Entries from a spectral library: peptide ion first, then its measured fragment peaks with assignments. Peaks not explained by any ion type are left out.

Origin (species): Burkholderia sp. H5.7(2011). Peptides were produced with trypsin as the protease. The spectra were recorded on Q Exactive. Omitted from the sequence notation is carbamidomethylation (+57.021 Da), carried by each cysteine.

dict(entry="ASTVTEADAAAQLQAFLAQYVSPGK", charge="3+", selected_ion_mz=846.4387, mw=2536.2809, peaks=[(200.1037, 18, "int(AQ)"), (201.1236, 9, "int(TV)"), (204.1346, 24, "y_2"), (219.1140, 5, "int(AF)"), (242.1131, 29, "b_3-H2O"), (242.1503, 15, "int(QL)"), (301.1872, 100, "y_3"), (313.1873, 18, "int(AQL)"), (332.1977, 4, "int(AFL)"), (341.1822, 21, "b_4-H2O"), (359.1950, 8, "b_4"), (370.2080, 9, "y_4-H2O"), (388.2193, 89, "y_4"), (391.1952, 5, "int(QYV)"), (460.2489, 5, "b_5"), (487.2849, 16, "y_5"), (571.2764, 5, "b_6-H2O"), (589.2863, 5, "b_6"), (642.3035, 6, "b_7-H2O"), (650.3515, 20, "y_6"), (761.3885, 6, "y_7-NH3"), (775.3472, 6, "b_8"), (778.4148, 25, "y_7"), (828.3810, 7, "b_9-H2O"), (849.4518, 47, "y_8"), (899.4196, 7, "b_10-H2O"), (917.4379, 15, "b_10"), (962.5280, 29, "y_9"), (970.4422, 6, "b_11-H2O"), (1109.5985, 40, "y_10"), (1116.5107, 9, "b_12"), (1180.6431, 36, "y_11"), (1308.6914, 17, "y_12"), (1421.7643, 8, "y_13")])
Reliability: confident

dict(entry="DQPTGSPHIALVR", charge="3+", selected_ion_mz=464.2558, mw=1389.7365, peaks=[(101.0716, 13, "immonium Q"), (110.0718, 66, "immonium H"), (158.0927, 12, "y_1-NH3"), (171.1134, 44, "int(PT-CO)"), (175.1192, 64, "y_1"), (199.1082, 23, "int(PT)"), (226.0833, 19, "b_2-H2O"), (227.0666, 43, "b_2-NH3"), (235.1197, 24, "int(PH)"), (244.0931, 57, "b_2"), (343.1617, 19, "int(PTGS)"), (354.7302, 31, "y_6^2"), (383.2249, 23, "y_11^3"), (387.2706, 13, "y_3"), (403.2563, 85, "y_7^2"), (446.7760, 16, "y_8^2"), (458.3103, 71, "y_4"), (466.2795, 20, "y_9-H2O^2"), (475.2843, 29, "y_9^2"), (516.8010, 19, "y_10-H2O^2"), (525.8071, 64, "y_10^2"), (565.3274, 17, "y_11-H2O^2"), (571.3936, 70, "y_5"), (574.3340, 79, "y_11^2"), (708.4600, 25, "y_6"), (805.5065, 100, "y_7"), (949.5601, 60, "y_9"), (1050.6085, 41, "y_10")])
Reliability: confident